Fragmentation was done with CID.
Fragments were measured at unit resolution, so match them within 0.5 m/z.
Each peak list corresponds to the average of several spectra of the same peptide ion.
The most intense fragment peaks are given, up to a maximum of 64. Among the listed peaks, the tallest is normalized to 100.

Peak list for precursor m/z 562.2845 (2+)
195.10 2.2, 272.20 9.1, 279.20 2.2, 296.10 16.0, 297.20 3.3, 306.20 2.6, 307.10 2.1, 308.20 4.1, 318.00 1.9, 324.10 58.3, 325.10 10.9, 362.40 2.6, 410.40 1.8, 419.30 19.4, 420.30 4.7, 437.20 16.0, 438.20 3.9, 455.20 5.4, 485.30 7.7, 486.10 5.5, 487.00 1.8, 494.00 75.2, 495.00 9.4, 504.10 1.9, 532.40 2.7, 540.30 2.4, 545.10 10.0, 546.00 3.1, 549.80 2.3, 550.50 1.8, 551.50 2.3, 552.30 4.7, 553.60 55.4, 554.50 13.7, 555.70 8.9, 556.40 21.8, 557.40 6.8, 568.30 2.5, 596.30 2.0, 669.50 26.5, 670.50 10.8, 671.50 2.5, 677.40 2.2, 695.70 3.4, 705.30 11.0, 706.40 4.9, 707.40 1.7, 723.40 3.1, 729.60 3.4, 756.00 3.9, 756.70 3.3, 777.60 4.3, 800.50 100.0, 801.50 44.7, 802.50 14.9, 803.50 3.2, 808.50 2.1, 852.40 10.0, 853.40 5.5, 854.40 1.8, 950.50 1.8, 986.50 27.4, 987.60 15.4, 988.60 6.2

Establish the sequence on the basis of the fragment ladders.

For the precursor at m/z 562.2845 in charge state 2+, the neutral mass is 1122.554 Da.

y series, reading in from the C-terminus, initial value water plus a proton (19.018):
y2 272.20: +253.18 = a gap that fits P + R (order open)
y3 419.30: +147.10 = F
y4 556.40: +137.10 = H
y5 669.50: +113.10 = L/I
y6 800.50: +131.00 = M
y7 986.50: +186.00 = W
Intact peptide (MH+) less the final y ion: 137.06 = H

b ladder from the N-terminus, baseline proton = 1.007:
b2 324.10: +323.09 = a gap that fits H + W (order open)
b3 455.20: +131.10 = M
b4 568.30: +113.10 = L/I
b5 705.30: +137.00 = H
b6 852.40: +147.10 = F
Step from the final b ion to the whole peptide (MH+ - H2O): 253.15 = a gap that fits P + R (order open)

Result: HWMLHF(253.18 Da), incomplete where a mass is shown. L stands for leucine or isoleucine, which have the same mass.

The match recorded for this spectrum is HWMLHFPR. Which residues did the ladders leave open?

253.18 Da is PR, whose residues add up to 253.154.
The whole peptide comes to 1122.555 Da, against 1122.554 measured.

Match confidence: 99%
Assignments: y(2) +PR 272.20, y(3) +F 419.30, y(4) +H 556.40, y(5) +L 669.50, y(6) +M 800.50, y(7) +W 986.50, y(7)^2 494.00, b(2) +HW 324.10, b(3) +M 455.20, b(4) +L 568.30, b(5) +H 705.30, b(6) +F 852.40, b(2)-H2O 306.20, b(3)-H2O 437.20, a(2) 296.10, a(4) 540.30, a(5) 677.40, precursor-H2O^2 553.60, y(3) M+1 420.30, b(3)-H2O M+1 438.20, y(4) M+1 557.40, y(5) M+1 670.50, b(5) M+1 706.40, y(6) M+1 801.50, b(6) M+1 853.40, y(7) M+1 987.60